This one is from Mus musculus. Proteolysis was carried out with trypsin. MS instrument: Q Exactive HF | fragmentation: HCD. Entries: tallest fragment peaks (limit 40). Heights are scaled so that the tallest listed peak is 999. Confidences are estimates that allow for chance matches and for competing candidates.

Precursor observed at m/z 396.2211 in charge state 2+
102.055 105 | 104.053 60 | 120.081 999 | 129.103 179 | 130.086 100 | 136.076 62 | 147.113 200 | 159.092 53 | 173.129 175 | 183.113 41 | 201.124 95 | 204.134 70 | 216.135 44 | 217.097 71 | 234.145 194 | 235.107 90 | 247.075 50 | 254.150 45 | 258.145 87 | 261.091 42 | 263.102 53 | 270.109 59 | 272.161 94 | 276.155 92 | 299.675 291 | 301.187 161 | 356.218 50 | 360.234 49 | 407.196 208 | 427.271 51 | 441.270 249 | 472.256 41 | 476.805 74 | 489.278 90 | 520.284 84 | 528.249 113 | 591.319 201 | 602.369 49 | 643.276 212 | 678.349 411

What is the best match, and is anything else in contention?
{"LSAIMEK": 0.99}

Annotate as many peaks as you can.
147.113 -> y1; 276.155 -> y2; 407.196 -> y3; 520.284 -> y4; 591.319 -> y5; 678.349 -> y6; 201.124 -> b2; 272.161 -> b3; 129.103 -> y1-H2O; 130.086 -> y1-NH3; 258.145 -> y2-H2O; 183.113 -> b2-H2O; 254.150 -> b3-H2O; 173.129 -> a2; 102.055 -> Imm-E; 104.053 -> Imm-M

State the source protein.
Adenylate kinase isoenzyme 1 (Ak1, Q9R0Y5), residues 57 to 63.

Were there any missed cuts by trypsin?
No.